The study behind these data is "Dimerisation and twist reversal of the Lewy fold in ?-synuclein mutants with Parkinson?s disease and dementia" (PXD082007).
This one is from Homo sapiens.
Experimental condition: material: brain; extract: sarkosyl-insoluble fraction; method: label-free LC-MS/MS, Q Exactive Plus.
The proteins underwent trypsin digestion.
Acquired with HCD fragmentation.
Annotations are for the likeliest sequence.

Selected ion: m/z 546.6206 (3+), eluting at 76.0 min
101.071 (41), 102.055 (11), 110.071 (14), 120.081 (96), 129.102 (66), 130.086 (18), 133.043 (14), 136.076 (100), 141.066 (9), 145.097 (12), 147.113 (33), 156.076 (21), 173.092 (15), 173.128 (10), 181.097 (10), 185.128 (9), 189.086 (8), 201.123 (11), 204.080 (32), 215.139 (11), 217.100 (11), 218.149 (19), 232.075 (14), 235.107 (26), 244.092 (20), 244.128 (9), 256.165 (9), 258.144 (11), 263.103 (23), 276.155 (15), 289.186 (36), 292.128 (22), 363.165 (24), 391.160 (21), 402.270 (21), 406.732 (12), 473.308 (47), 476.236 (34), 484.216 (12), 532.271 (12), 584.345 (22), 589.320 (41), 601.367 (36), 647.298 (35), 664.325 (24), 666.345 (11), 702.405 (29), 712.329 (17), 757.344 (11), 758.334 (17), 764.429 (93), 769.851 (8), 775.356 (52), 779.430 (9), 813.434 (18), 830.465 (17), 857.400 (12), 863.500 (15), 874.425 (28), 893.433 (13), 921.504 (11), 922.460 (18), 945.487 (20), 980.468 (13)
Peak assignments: 136.076 immonium Y, 764.429 y(7), 129.102 y(1)-18, 775.356 b(7), 473.308 y(5), 101.071 immonium Q, 601.367 y(6), 289.186 y(3), 647.298 b(6), 147.113 y(1), 874.425 b(8), 363.165 int YQA, 584.345 y(6)-17, 292.128 int YQ, 402.270 y(4), 244.092 int DQ, 218.149 y(2), 130.086 y(1)-17, 758.334 b(7)-17, 863.500 y(8), 145.097 y(3)(2+), 857.400 b(8)-17, 532.271 b(5), 757.344 b(7)-18, 201.123 y(2)-17, 185.128 int AI, 256.165 int AIA, 189.086 int ST
Top candidate: KNSTTDQVYQAIAAK
Assignment confidence: 0.99
Molecular formula: C70H116N20O25 | Monoisotopic mass: 1636.8420 Da | Share of listed intensity explained: 55% | Bonds covered: 10 of 14 | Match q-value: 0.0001 | From protein: Sorting nexin-27 (SNX27, Q96L92) | Protein positions: 293-307 | Organism: Homo sapiens | Observed mass: 1636.840 Da | Order not shown by the fragments: K1-T5